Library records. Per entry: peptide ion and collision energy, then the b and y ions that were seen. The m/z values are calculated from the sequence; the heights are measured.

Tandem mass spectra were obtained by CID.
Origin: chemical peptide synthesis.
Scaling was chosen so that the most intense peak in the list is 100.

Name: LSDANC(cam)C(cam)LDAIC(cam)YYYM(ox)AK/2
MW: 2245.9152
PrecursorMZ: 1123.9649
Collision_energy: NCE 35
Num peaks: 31
316.150 1 b3
365.185 3 y3
387.187 1 b4
501.230 2 b5
528.249 13 y4
657.281 1 y10++
661.261 2 b6
691.312 18 y5
821.292 2 b7
854.375 18 y6
873.853 3 y13++
930.875 3 y14++
934.376 5 b8
966.393 4 y15++
1014.406 100 y7
1023.907 2 y16++
1049.403 13 b9
1067.423 3 y17++
1127.490 3 y8
1198.527 29 y9
1233.524 19 b11
1313.554 38 y10
1393.554 4 b12
1426.638 14 y11
1556.618 6 b13
1586.669 18 y12
1719.681 7 b14
1746.699 11 y13
1860.742 4 y14
1882.745 2 b15
1931.779 1 y15

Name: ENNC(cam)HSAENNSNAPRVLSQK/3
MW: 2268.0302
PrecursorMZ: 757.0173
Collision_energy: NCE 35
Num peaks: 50
238.147 1 y4++
244.093 1 b2
275.171 1 y2
328.116 1 b5++
358.136 2 b3
362.203 6 y3
371.632 1 b6++
407.151 1 b7++
414.259 6 y7++
449.777 6 y8++
471.672 1 b8++
475.287 2 y4
506.799 2 y9++
518.166 4 b4
550.315 9 y10++
574.356 3 y5
585.715 1 b10++
607.336 8 y11++
629.231 3 b11++
655.225 9 b5
664.357 42 y12++
686.253 3 b12++
721.771 8 b13++
728.879 21 y13++
730.457 7 y6
742.257 4 b6
764.397 15 y14++
770.297 1 b14++
807.913 100 y15++
813.294 3 b7
827.510 21 y7
848.348 2 b15++
876.443 56 y16++
897.882 4 b16++
898.547 9 y8
942.337 5 b8
954.424 10 b17++
997.940 8 b18++
1012.590 9 y9
1013.480 15 y18++
1056.380 2 b9
1099.622 3 y10
1170.423 2 b10
1213.665 1 y11
1257.455 1 b11
1327.708 1 y12
1371.498 1 b12
1456.750 1 y13
1527.787 1 y14
1614.819 1 y15

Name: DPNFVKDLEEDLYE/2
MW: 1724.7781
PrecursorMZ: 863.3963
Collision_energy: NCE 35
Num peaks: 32
311.124 20 y2
327.130 2 b3
424.208 2 y3
465.240 1 b8++
474.198 9 b4
529.761 1 b9++
539.235 3 y4
573.267 19 b5
577.267 1 y9++
594.283 3 b10++
651.796 28 b11++
668.277 6 y5
700.335 2 y11++
701.362 5 b6
708.338 36 b12++
757.357 1 y12++
789.870 100 b13++
797.320 8 y6
805.883 4 y13++
816.389 4 b7
910.404 1 y7
929.473 14 b8
1025.431 2 y8
1058.515 17 b9
1153.526 11 y9
1187.558 16 b10
1252.594 10 y10
1302.585 15 b11
1399.663 2 y11
1415.669 54 b12
1513.706 1 y12
1578.732 1 b13

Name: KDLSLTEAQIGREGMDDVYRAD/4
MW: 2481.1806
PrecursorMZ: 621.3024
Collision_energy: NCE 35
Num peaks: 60
179.110 1 b3++
181.095 1 y3++
205.082 3 y2
244.129 7 b2
279.168 1 b5++
312.161 2 y5++
357.213 2 b3
361.183 8 y3
369.674 1 y6++
394.213 2 b7++
427.188 6 y7++
429.732 9 b8++
438.245 4 b12+++
444.245 2 b4
481.260 3 b13+++
493.761 12 b9++
499.565 12 y13+++
524.246 100 y4
542.251 8 y14+++
543.947 4 b15+++
550.303 32 b10++
557.329 10 b5
565.930 7 y15+++
578.814 6 b11++
582.289 8 b16+++
642.627 2 y17+++
653.654 70 b18+++
656.865 9 b12++
658.377 6 b6
663.791 3 y11++
692.302 98 y12++
708.009 10 b19+++
709.332 7 y19+++
721.386 6 b13++
738.342 11 y6
747.027 1 y20+++
748.844 35 y13++
749.897 41 b14++
783.722 14 b21+++
785.369 6 y21+++
787.420 13 b7
812.873 20 y14++
815.417 23 b15++
848.391 5 y15++
853.369 9 y7
858.457 6 b8
872.930 7 b16++
912.913 1 y16++
930.444 97 b17++
963.437 1 y17++
979.978 4 b18++
984.409 1 y8
986.515 14 b9
1041.431 1 y9
1061.510 1 b19++
1063.495 1 y19++
1099.599 1 b10
1120.037 1 y20++
1170.473 1 y10
1177.550 1 y21++

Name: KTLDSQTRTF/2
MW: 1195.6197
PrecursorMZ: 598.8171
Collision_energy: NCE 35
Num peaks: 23
230.150 4 b2
267.134 4 y2
273.150 1 b5++
337.179 1 b6++
343.234 4 b3
370.190 1 y6++
423.235 10 y3
458.261 38 b4
465.754 20 b8++
484.246 2 y8++
516.278 19 b9++
524.283 21 y4
534.770 3 y9++
545.293 15 b5
652.341 11 y5
673.352 4 b6
739.373 100 y6
774.399 4 b7
854.400 41 y7
930.500 3 b8
967.484 60 y8
1031.548 1 b9
1068.532 82 y9

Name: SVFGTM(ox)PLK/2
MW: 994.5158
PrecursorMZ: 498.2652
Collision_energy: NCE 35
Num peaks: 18
147.113 2 y1
187.108 28 b2
260.197 1 y2
303.170 1 y5++
334.176 7 b3
357.250 7 y3
391.198 2 b4
405.215 98 y7++
454.749 2 y8++
492.245 1 b5
504.285 2 y4
605.333 5 y5
639.281 3 b6
662.354 25 y6
736.333 1 b7
809.423 100 y7
849.417 8 b8
908.491 1 y8

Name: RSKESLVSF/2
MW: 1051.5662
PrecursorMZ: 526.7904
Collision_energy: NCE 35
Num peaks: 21
166.086 12 y1
244.140 2 b2
251.143 1 b4++
253.118 49 y2
294.659 3 b5++
351.201 4 b6++
352.187 4 y3
372.235 14 b3
400.735 39 b7++
405.224 1 y7++
444.251 23 b8++
465.271 1 y4
501.278 21 b4
552.303 1 y5
588.310 11 b5
681.345 1 y6
701.394 30 b6
800.462 100 b7
809.440 1 y7
887.495 4 b8
896.472 1 y8

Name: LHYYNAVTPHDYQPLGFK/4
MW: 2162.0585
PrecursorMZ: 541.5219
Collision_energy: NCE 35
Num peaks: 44
176.105 1 y3++
251.150 1 b2
281.173 5 y5++
294.181 1 y2
345.203 1 y6++
346.164 3 b5++
351.203 2 y3
368.854 1 y9+++
381.682 17 b6++
401.205 1 y10+++
414.214 1 b3
431.216 28 b7++
434.887 3 y11+++
437.875 1 b11+++
464.287 2 y4
467.910 10 y12+++
481.740 7 b8++
491.589 2 y13+++
529.604 4 y14+++
534.916 1 b13+++
552.777 10 y9++
561.340 13 y5
567.267 1 b14+++
577.277 1 b4
583.958 1 y15+++
601.304 15 y10++
604.962 1 b15+++
623.969 1 b16+++
651.828 100 y11++
656.309 1 b11++
672.992 1 b17+++
683.999 1 y17+++
689.398 1 y6
691.320 3 b5
701.362 48 y12++
736.880 4 y13++
737.841 4 b12++
762.357 22 b6
793.902 2 y14++
801.870 6 b13++
861.425 1 b7
935.450 1 b16++
962.473 1 b8
967.488 1 y8

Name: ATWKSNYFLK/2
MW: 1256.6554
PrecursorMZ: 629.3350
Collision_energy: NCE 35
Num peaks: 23
260.197 10 y2
287.653 1 b5++
359.171 2 b3
386.205 1 y6++
407.265 8 y3
426.206 1 b7++
450.253 6 y7++
487.266 3 b4
499.740 1 b8++
543.293 89 y8++
556.282 4 b9++
570.329 5 y4
574.298 3 b5
593.816 28 y9++
684.372 12 y5
688.341 3 b6
771.404 100 y6
851.405 10 b7
899.499 38 y7
998.473 12 b8
1085.578 14 y8
1111.557 14 b9
1186.625 1 y9

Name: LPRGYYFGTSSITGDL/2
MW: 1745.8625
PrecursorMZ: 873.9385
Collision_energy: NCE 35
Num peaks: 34
247.129 1 y2
304.150 1 y3
367.245 2 b3
405.198 14 y4
424.267 1 b4
518.282 4 y5
528.269 1 b9++
571.785 1 b10++
587.330 11 b5
605.314 4 y6
615.301 2 b11++
671.843 5 b12++
692.346 5 y7
722.367 22 b13++
750.393 35 b6
793.394 3 y8
808.391 100 b15++
817.396 10 y15++
850.415 12 y9
897.462 32 b7
954.483 10 b8
997.484 17 y10
1055.531 22 b9
1142.563 17 b10
1160.547 7 y11
1229.595 16 b11
1323.610 1 y12
1342.679 54 b12
1380.632 2 y13
1443.727 4 b13
1500.748 1 b14
1536.733 1 y14
1615.775 1 b15
1633.786 1 y15

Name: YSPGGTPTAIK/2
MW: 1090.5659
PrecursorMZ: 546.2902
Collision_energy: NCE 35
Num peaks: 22
251.103 3 b2
260.197 1 y2
265.171 1 y5++
331.234 1 y3
344.205 1 y7++
348.155 1 b3
405.177 1 b4
421.243 100 y9++
432.282 1 y4
462.198 1 b5
464.759 2 y10++
529.334 4 y5
563.246 1 b6
630.382 1 y6
660.299 1 b7
687.404 1 y7
744.425 1 y8
761.346 1 b8
832.384 1 b9
841.478 8 y9
928.510 1 y10
945.468 1 b10

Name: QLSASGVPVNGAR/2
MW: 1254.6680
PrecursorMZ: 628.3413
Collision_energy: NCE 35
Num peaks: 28
175.119 1 y1
242.150 4 b2
246.156 1 y2
303.178 2 y3
307.174 1 y6++
329.182 2 b3
385.219 1 y8++
400.219 2 b4
417.220 3 y4
464.254 1 y10++
487.251 3 b5
507.770 1 y11++
516.289 1 y5
544.273 2 b6
564.312 1 y12++
613.342 100 y6
643.341 15 b7
712.410 6 y7
740.394 1 b8
769.432 20 y8
839.462 1 b9
856.464 15 y9
927.501 6 y10
953.505 1 b10
1010.527 1 b11
1014.533 18 y11
1081.564 1 b12
1127.617 1 y12

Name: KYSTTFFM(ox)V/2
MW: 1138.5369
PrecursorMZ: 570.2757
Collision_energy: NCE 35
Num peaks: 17
265.122 22 y2
291.150 1 b5++
292.166 5 b2
379.198 5 b3
412.190 34 y3
438.219 7 b7++
480.245 21 b4
511.736 100 b8++
559.258 18 y4
581.293 12 b5
660.306 10 y5
728.361 41 b6
761.354 6 y6
848.386 5 y7
875.430 48 b7
1011.449 1 y8
1022.465 21 b8